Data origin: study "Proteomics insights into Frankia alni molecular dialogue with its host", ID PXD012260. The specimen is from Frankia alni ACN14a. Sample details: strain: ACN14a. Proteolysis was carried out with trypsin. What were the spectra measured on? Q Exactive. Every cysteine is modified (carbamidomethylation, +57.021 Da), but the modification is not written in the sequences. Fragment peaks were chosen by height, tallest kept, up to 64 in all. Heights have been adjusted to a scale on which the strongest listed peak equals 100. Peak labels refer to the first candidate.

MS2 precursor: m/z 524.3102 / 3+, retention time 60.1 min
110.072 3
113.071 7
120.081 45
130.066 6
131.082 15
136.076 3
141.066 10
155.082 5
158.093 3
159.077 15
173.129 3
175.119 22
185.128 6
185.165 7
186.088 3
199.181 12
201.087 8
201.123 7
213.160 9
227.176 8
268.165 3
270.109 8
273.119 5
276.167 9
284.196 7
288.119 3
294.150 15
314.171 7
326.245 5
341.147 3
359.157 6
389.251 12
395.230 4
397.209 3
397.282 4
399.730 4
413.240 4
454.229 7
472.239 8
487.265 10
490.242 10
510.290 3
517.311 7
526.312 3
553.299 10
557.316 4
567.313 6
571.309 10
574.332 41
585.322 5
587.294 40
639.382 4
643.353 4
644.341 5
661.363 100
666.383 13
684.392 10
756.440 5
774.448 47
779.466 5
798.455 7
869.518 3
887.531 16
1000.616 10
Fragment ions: 175.119 y1, 276.167 y2, 389.251 y3, 517.311 y4, 574.332 y5, 661.363 y6, 774.448 y7, 887.531 y8, 1000.616 y9, 159.077 b2, 288.119 b3, 359.157 b4, 472.239 b5, 571.309 b6, 684.392 b7, 158.093 y1-NH3, 643.353 y6-H2O, 644.341 y6-NH3, 756.440 y7-H2O, 869.518 y8-H2O, 141.066 b2-H2O, 270.109 b3-H2O, 341.147 b4-H2O, 454.229 b5-H2O, 553.299 b6-H2O, 666.383 b7-H2O, 779.466 b8-H2O, 131.082 a2, 173.129 internal LS-CO, 185.128 internal AL, 185.165 internal LV-CO, 186.088 internal GQ, 199.181 internal LL-CO, 201.087 internal EA, 201.123 internal LS, 213.160 internal LV, 227.176 internal LL, 273.119 internal SGQ, 284.196 internal ALV, 314.171 internal EAL, 326.245 internal LVL, 397.282 internal ALVL, 413.240 internal EALV
Rank 1: GTEALVLLLSGQLTR
How sure: very high, 99%
Elemental formula: C69H123N19O22
Calculated monoisotopic mass: 1569.9090 Da
Error: -0.2 ppm
Explained intensity: 72%
Cleavages seen: 13 of 14
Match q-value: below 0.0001
Order taken from the database: G1-T2